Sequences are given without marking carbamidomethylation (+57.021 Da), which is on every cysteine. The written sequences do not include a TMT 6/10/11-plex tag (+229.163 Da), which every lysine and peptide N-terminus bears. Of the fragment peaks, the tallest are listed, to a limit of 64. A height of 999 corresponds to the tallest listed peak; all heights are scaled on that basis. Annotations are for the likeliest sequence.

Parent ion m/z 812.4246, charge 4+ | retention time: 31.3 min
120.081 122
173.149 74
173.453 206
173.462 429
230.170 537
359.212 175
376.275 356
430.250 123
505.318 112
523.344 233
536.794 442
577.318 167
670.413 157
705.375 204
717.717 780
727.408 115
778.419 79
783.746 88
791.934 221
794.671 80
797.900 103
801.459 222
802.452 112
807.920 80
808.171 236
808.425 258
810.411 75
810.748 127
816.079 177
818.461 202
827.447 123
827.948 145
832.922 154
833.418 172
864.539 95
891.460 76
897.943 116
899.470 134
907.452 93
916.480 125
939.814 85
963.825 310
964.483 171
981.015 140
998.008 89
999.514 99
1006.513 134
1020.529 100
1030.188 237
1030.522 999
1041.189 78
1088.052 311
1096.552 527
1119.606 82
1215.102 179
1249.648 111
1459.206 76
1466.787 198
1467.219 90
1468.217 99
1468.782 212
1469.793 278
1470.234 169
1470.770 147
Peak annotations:
y1 +K	376.28
y2 +F	523.34
y3 +F	670.41
y4 +M	801.46
y5 +D	916.48
y6 2+ +R	536.79
y12 2+	832.92
y14 3+ +KE	717.72
y16 2+ +YD	1215.10
y16 3+	810.41
y19 3+ +FQI	939.81
b1 +E	359.21
b2 +A	430.25
b3 +F	577.32
b4 +Q	705.38
b5 +I	818.46
b7 +YD	1096.55
b8 2+ +K	727.41
b9 2+ +E	791.93
b10 2+ +A	827.45
b12 2+ +SG	899.47
b13 2+ +Y	981.02
b15 2+ +VD	1088.05
b17 3+ +RD	816.08
precursor-H2O 4+	807.92
precursor-NH3 4+	808.17
F immonium	120.08
tag ion	230.17
precursor-NH3 4+ isotope	808.43
y16 3+ isotope	810.75
b10 2+ isotope	827.95
y12 2+ isotope	833.42
Likeliest peptide: EAFQIYDKEASGYVDRDMFFK [0.99]
Modified residues: only the fixed ones | Elemental formula: C141[13C]12H227N30[15N]3O42S | Calculated mass: 3245.6676 Da | Mass error: +0.5 ppm | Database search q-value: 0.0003 | Species: Homo sapiens | Precursor neutral mass: 3245.669 Da
Probably mixed in: AGESWFLVEK (2+, m/z 812.46): y2 505.32, y5 864.54, b6 907.45, b7 1020.53, b8 1119.61

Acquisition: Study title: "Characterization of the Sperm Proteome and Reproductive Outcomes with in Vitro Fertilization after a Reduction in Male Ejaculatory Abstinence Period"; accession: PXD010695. The sample is from Homo sapiens. Sample conditions: material: sperm from semen; clinical group: normal. The enzyme used for digestion was trypsin. The spectra come from Orbitrap Fusion, and fragmentation was by HCD.